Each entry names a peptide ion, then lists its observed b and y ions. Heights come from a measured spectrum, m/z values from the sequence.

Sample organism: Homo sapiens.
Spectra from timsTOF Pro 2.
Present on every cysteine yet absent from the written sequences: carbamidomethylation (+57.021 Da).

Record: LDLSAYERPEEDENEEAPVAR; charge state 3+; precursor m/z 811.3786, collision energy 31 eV
342.202	36 b3
429.234	40 b4
442.277	24 y4
507.746	31 y9(2+)
513.314	66 y5
565.260	22 y10(2+)
642.357	8 y6
742.829	33 y13(2+)
771.400	61 y7
820.879	37 y14(2+)
885.400	100 y15(2+)
948.479	28 b8
960.411	36 b16(2+)
966.932	36 y16(2+)
995.929	18 b17(2+)
1002.451	49 y17(2+)
1129.512	87 y10
1160.022	15 y20(2+)
1258.555	36 y11

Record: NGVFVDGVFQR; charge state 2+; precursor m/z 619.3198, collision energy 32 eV
271.140	36 b3
418.208	31 b4
450.246	53 y3
606.336	30 y5
721.363	16 y6
788.394	100 b8
820.431	68 y7
935.462	24 b9
967.500	97 y8
1066.568	47 y9
1123.589	66 y10

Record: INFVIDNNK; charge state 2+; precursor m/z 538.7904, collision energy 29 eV
228.134	20 b2
261.156	12 y2
375.199	23 y3
375.203	26 b3
474.271	14 b4
490.226	27 y4
587.355	10 b5
603.310	100 y5
702.378	63 y6
702.382	44 b6
849.446	49 y7
963.489	41 y8

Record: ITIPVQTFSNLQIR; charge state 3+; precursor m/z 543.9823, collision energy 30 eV
215.139	66 b2
265.176	56 y4(2+)
288.203	13 y2
328.223	42 b3
416.262	27 y3
425.276	27 b4
524.344	32 b5
529.346	33 y4
603.336	15 y10(2+)
643.389	49 y5
651.862	48 y11(2+)
652.403	48 b6
708.404	13 y12(2+)
730.421	100 y6
753.451	22 b7
877.489	41 y7
978.537	31 y8
1106.595	31 y9
1205.664	19 y10
1302.716	6 y11

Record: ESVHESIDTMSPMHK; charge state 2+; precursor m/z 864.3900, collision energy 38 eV
453.209	35 b4
512.265	51 y4
582.252	87 b5
599.297	100 y5
669.284	98 b6
782.368	24 b7
831.385	73 y7
897.395	61 b8
946.412	60 y8
1059.496	11 y9
1129.483	75 b10
1146.528	71 y10
1275.571	12 y11
1412.630	11 y12

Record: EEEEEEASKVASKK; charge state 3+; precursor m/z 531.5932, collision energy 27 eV
409.758	70 y8(2+)
474.280	52 y9(2+)
532.345	53 y5
538.801	54 y10(2+)
603.322	35 y11(2+)
646.220	57 b5
667.844	100 y12(2+)
747.472	30 y7
818.509	36 y8
947.552	42 y9

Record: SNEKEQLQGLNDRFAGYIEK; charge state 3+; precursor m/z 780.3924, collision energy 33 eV
276.155	87 y2
331.125	44 b3
389.239	21 y3
459.220	34 b4
479.235	33 b8(2+)
492.269	100 y8(2+)
507.746	37 b9(2+)
588.262	21 b5
606.804	39 y10(2+)
609.324	27 y5
663.346	37 y11(2+)
691.857	43 y12(2+)
716.321	48 b6
755.886	28 y13(2+)
756.874	53 b13(2+)
812.428	34 y14(2+)
827.430	6 y7
829.405	26 b7
830.408	34 b14(2+)
876.457	36 y15(2+)
894.437	34 b16(2+)
940.979	90 y16(2+)
957.464	18 b8
975.969	48 b17(2+)
1005.026	31 y17(2+)
1014.485	38 b9
1032.511	44 b18(2+)
1069.547	18 y18(2+)
1097.032	33 b19(2+)
1098.558	47 y9
1127.569	16 b10
1356.639	14 b12
1382.706	7 y12
1512.740	33 b13

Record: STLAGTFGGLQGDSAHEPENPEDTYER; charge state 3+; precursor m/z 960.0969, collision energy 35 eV
302.171	91 b3
373.208	67 b4
531.277	80 b6
568.273	100 y4
678.346	90 b7
735.367	54 b8
837.356	53 y14(2+)
905.473	34 b10
923.380	67 y16(2+)
987.409	80 y17(2+)
1100.973	77 y20(2+)
1174.507	34 y21(2+)
1253.541	33 y23(2+)
1289.060	14 y24(2+)

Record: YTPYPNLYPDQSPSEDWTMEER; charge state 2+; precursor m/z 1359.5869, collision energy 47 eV
525.234	24 b4
665.292	47 y5
736.330	20 b6
849.414	94 b7
1012.477	20 b8
1366.558	100 y11